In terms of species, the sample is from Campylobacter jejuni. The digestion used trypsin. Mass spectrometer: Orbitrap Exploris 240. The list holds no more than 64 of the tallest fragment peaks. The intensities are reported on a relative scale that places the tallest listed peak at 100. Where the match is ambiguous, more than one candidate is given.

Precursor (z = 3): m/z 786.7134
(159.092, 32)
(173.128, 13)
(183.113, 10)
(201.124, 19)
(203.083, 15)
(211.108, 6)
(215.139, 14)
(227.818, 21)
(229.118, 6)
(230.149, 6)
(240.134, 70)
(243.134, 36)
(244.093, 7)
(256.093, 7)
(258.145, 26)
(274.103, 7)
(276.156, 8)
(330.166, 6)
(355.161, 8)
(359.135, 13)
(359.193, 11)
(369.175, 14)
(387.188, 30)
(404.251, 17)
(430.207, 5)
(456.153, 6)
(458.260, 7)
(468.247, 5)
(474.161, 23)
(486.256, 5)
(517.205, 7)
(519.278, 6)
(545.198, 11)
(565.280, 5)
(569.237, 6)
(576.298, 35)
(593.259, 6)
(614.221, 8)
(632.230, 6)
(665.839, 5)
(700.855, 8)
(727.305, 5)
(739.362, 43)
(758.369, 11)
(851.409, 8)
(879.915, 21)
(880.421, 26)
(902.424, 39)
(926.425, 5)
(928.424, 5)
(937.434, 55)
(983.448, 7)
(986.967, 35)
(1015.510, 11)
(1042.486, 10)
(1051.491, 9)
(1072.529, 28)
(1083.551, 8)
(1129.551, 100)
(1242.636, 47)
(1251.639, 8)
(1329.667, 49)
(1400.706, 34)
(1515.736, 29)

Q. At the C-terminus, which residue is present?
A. Lysine, symbol K.

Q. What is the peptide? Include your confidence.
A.
1) GSIEVNGWDASLGGLYYGDKEK: 0.99

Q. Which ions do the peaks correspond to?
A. [(1129.551, "y10"), (240.134, "b3-H2O"), (1329.667, "y12"), (1242.636, "y11"), (739.362, "y6"), (902.424, "y7"), (243.134, "internal-IE"), (576.298, "y5"), (1400.706, "y13"), (159.092, "Imm-W"), (387.188, "b4"), (1515.736, "y14"), (1072.529, "y9"), (258.145, "b3"), (880.421, "y16++ M+1"), (879.915, "y16++"), (201.124, "internal-SI"), (404.251, "y3"), (369.175, "b4-H2O"), (215.139, "internal-IE-CO"), (173.128, "internal-SI-CO"), (359.135, "internal-GWD"), (359.193, "a4"), (758.369, "y14++"), (1015.510, "y8"), (1042.486, "y19-NH3++"), (183.113, "internal-SI-H2O"), (700.855, "y13++"), (276.156, "y2"), (851.409, "y15++"), (256.093, "internal-DAS-H2O"), (458.260, "a5"), (274.103, "internal-DAS"), (519.278, "y4"), (230.149, "a3"), (211.108, "internal-EV-H2O"), (330.166, "internal-SIE"), (229.118, "internal-EV"), (468.247, "b5-H2O"), (486.256, "b5"), (928.424, "y17-NH3++"), (565.280, "y10++")]

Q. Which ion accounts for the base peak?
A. m/z 1129.551 = y10; the last 10 residues (GGLYYGDKEK), charge 1+.

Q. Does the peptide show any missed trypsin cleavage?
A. n = 1; after K20.